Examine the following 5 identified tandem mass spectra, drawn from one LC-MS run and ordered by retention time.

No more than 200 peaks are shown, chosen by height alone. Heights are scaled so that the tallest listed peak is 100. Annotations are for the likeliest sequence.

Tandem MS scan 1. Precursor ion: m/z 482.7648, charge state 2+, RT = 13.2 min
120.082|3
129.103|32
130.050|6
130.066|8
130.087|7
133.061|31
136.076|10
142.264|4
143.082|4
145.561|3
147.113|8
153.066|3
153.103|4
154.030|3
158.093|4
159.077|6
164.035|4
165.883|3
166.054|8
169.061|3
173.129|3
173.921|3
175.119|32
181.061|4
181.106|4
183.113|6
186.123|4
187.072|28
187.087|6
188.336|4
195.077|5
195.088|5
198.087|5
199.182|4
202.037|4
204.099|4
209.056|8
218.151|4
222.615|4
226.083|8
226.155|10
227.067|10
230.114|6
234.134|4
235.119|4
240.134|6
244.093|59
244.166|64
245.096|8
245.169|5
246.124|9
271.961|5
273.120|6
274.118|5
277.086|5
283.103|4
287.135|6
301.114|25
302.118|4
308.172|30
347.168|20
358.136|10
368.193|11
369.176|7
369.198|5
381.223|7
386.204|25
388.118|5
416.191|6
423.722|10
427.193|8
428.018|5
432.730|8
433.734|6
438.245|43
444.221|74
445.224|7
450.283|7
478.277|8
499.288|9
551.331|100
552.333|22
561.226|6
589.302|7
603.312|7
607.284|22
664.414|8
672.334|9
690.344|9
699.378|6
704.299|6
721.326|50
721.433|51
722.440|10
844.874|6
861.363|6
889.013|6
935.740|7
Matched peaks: y1 +K = 147.11, y2 +P = 244.17, y3 +H = 381.22, y4 +G = 438.25, y5 +L = 551.33, y6 +I = 664.41, y7 +G = 721.43, b3 +GGE = 244.09, b4 +G = 301.11, y1-H2O = 129.10, y1-NH3 = 130.09, y2-H2O = 226.16, b3-H2O = 226.08, b4-H2O = 283.10, a4 = 273.12, int LGH = 308.17, b3 13C = 245.10, y2 13C = 245.17, b4 13C = 302.12, y5 13C = 552.33, y7 13C = 722.44
Top hit: GGEGILGHPK
ID confidence: almost certain
Intensity explained: 43%
Cleavages seen: 7 of 9

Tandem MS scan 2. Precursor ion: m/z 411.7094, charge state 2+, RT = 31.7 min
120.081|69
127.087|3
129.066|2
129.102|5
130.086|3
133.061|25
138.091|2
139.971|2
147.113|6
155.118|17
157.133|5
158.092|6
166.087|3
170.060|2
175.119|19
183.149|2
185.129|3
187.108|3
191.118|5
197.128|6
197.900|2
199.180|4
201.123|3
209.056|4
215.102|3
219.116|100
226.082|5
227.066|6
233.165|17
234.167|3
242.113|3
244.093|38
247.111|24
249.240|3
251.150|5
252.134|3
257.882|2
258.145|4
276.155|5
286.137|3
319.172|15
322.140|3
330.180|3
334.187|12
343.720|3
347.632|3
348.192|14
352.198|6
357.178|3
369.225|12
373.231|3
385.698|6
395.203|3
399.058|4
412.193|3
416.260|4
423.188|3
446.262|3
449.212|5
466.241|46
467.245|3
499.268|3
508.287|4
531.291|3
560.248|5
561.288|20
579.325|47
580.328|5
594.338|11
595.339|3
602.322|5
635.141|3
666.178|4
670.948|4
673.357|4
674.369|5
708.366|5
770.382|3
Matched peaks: y1 +R = 175.12, y3 +GS = 319.17, y4 +F = 466.24, y5 +I = 579.33, b2 +DQ = 244.09, b3 +I = 357.18, y1-NH3 = 158.09, y4-NH3 = 449.21, b2-H2O = 226.08, b2-NH3 = 227.07, immonium F = 120.08, y4 13C = 467.25, y5 13C = 580.33
Top hit: DQIFGSR
ID confidence: highly likely
Intensity explained: 37%
Cleavages seen: 4 of 6

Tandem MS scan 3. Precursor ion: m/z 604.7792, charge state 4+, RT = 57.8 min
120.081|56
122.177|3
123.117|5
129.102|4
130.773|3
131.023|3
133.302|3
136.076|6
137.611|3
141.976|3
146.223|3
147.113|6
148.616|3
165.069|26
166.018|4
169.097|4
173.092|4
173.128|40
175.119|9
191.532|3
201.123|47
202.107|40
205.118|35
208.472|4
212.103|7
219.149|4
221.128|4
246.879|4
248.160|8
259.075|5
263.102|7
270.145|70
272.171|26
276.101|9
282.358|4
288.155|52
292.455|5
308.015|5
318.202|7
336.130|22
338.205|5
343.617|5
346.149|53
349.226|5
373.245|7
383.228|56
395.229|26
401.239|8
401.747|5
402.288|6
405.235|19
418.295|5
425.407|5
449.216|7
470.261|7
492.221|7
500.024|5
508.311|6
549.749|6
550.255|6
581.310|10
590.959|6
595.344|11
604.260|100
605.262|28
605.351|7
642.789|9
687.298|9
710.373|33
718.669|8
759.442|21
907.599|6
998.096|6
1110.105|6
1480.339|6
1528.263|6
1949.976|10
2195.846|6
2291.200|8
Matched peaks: y1 +K = 147.11, y2 +T = 248.16, y3 +F = 395.23, y4 +I = 508.31, y5 +S = 595.34, y6 +D = 710.37, b2 +M(ox)Q = 276.10, b13++ = 687.30, y1-H2O = 129.10, b2-CH4SO = 212.10, b2-NH3 = 259.08, immonium F = 120.08
Top hit: M(ox)QPAGEHPHGLSDADFDSIFTK
ID confidence: highly likely
Intensity explained: 16%
Cleavages seen: 8 of 21

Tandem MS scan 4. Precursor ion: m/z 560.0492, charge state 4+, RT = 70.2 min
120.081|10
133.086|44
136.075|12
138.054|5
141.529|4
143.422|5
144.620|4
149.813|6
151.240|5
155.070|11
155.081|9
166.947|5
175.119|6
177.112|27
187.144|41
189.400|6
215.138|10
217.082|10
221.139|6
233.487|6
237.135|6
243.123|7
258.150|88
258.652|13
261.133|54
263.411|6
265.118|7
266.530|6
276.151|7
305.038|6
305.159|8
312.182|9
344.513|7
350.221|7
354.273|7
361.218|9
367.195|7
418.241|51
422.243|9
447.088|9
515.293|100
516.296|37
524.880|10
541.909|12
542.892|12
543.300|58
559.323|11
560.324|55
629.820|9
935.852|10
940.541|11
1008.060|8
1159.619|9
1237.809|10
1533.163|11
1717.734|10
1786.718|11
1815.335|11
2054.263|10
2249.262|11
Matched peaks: y1 +R = 175.12, y3 +SV = 361.22, y4 +G = 418.24, y5 +P = 515.29, y5++ = 258.15, y12+++ = 422.24, b2 +TL = 215.14, b12-CH4SO = 1159.62, a2 = 187.14, int VLH = 350.22, y5++ 13C = 258.65, y5 13C = 516.30
Top hit: TLNAM(ox)AAGQVLHVIATDPGSVR
ID confidence: highly likely
Intensity explained: 39%
Cleavages seen: 6 of 21

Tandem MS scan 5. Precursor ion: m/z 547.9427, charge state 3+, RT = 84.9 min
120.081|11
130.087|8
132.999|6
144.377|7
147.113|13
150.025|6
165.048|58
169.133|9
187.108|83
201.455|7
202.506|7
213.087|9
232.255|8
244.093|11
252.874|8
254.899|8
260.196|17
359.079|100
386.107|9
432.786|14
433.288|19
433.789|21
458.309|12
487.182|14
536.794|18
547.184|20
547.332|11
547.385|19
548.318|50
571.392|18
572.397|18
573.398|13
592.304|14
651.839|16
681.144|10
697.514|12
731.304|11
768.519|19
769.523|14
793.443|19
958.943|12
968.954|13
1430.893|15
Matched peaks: y1 +K = 147.11, y2 +L = 260.20, y7 = 793.44, y10++ +AAH = 536.79, y12++ +TE = 651.84, y1-NH3 = 130.09, y11-H2O++ = 592.30, a2 = 213.09, immonium F = 120.08
Top hit: (pyro)-QEVTEAAHAFISDLK
ID confidence: highly likely
Intensity explained: 16%
Cleavages seen: 5 of 14

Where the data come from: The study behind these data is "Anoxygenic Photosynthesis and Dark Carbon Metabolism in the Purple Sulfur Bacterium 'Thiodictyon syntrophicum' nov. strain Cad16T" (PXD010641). The sample comes from Candidatus Thiodictyon syntrophicum str. Cad16. Experimental condition: strain: Cad16T; genome: GCA_002813775.1; material: cells from in situ dialysis bag culture; medium: autotrophic Pfennig's medium II; setting: Lake Cadagno chemocline, in situ. The peptides come from proteins digested with trypsin. MS instrument: Q Exactive | fragmentation: HCD.